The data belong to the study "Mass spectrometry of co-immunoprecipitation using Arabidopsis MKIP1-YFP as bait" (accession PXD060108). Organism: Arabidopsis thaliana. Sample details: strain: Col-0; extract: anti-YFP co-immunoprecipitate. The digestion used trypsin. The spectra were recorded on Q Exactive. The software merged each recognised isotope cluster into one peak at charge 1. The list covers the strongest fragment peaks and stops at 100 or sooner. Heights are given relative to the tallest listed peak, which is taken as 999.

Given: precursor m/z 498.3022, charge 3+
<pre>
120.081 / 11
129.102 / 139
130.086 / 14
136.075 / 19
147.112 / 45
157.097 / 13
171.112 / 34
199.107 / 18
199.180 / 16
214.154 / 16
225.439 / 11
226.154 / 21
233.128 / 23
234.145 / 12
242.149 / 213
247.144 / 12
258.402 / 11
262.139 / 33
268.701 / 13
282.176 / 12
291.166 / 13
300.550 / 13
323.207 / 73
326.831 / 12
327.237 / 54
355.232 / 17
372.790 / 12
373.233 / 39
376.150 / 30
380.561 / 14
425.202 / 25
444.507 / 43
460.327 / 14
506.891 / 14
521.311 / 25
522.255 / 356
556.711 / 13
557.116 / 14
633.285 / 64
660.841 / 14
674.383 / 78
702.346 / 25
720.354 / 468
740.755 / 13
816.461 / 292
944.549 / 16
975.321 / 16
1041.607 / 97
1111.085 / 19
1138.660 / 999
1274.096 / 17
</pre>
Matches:
1. AGLIPPKPMVVVGSK 0.99
Monoisotopic mass: 1491.8847 Da; Error: +0.0 ppm; Observed mass: 1491.885 Da
Explained peaks: 1138.660 y11; 816.461 y8; 242.149 b3; 129.102 y1-18; 1041.607 y10; 323.207 int. PPK; 327.237 a4; 147.112 y1; 171.112 int. GL; 521.311 y10^2; 226.154 int. PK; 355.232 b4; 944.549 y9; 214.154 a3; 130.086 y1-17; 157.097 int. VG; 291.166 y3; 234.145 y2